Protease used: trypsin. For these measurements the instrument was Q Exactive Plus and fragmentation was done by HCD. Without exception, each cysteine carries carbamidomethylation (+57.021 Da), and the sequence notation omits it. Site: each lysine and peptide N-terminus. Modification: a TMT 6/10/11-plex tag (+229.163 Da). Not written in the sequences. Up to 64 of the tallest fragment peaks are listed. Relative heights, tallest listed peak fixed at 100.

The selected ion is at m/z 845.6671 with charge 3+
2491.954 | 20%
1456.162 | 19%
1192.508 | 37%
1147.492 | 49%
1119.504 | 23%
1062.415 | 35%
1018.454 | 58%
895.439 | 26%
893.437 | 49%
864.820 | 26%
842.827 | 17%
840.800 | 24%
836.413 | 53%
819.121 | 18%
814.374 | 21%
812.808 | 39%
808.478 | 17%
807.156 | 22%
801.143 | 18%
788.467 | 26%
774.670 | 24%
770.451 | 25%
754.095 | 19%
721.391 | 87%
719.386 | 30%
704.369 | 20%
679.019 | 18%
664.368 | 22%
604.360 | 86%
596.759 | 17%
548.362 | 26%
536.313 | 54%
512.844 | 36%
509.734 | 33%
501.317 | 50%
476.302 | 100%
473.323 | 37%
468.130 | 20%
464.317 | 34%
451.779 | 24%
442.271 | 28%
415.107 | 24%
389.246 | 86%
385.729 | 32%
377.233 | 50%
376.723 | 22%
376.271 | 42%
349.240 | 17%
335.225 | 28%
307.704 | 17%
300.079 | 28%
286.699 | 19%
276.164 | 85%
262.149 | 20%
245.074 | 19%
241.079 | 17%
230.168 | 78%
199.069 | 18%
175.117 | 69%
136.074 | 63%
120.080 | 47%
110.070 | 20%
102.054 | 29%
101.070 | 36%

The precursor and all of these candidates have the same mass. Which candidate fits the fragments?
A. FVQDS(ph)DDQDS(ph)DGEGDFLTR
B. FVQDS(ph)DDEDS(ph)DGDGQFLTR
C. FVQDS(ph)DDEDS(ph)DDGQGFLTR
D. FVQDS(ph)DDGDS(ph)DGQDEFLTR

Answer: B
Ion types: b and y; matched: 8 for A, 12 for B, 10 for C and 8 for D.

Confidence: 99%
Fragment annotation: y1 (175.117), y2 (276.164), y3 (389.246), y4 (536.313), y5 (664.368), y6 (721.391), y7 (836.413), y8 (893.437), b1 (377.233), b2 (476.302), b3 (604.360), b4 (719.386), y6-NH3 (704.369), y11-H3PO4 (1192.508), y11-H3PO4^2 (596.759), b7-H3PO4 (1018.454), b8-H3PO4 (1147.492), a1 (349.240), int DE (245.074), imm. Q (101.070), imm. E (102.054), imm. F (120.080), intact tag (230.168)